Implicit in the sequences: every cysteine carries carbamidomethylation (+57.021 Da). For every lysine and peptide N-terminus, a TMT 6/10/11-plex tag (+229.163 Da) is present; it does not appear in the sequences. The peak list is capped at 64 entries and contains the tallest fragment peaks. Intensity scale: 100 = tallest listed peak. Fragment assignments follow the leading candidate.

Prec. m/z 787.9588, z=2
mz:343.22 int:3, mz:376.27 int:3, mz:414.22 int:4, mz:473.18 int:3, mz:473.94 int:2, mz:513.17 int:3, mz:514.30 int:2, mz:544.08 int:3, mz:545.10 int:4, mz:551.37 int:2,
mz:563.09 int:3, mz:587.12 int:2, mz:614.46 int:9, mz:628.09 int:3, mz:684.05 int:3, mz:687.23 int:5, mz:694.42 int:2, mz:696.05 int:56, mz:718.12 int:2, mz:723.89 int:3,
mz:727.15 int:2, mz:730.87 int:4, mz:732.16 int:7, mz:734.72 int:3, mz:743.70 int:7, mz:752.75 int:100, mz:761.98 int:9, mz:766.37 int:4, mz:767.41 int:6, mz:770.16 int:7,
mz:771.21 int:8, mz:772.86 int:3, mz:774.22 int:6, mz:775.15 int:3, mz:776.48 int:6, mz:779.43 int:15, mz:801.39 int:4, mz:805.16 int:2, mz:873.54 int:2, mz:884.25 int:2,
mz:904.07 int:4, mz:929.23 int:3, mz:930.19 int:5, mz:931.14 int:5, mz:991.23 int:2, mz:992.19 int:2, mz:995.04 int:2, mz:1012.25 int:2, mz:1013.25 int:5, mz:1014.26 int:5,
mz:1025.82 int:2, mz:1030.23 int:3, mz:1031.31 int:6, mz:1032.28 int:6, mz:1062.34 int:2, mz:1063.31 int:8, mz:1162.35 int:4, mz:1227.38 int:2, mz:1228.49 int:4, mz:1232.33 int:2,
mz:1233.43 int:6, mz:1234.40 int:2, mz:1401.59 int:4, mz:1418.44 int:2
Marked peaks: {"343.22": "b1", "414.22": "b2"}
Peptide matches:
#1 IAVAGELFQLER 0.90
PTMs: only the fixed ones | Elemental formula: C69[13C]4H120N17[15N]O20 | Calculated mass: 1573.9031 Da | Intensity explained: 2% | Source protein: Growth arrest-specific protein 6 (Gas6, Q61592) | Residues: 400-411 | Neutral mass: 1573.903 Da

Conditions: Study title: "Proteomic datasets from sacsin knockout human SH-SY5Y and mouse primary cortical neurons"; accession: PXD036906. Species sampled: Mus musculus. Protease for the digest: trypsin. The technique used to fragment the peptides was CID. Fragments were measured at unit resolution, so match them within 0.5 m/z.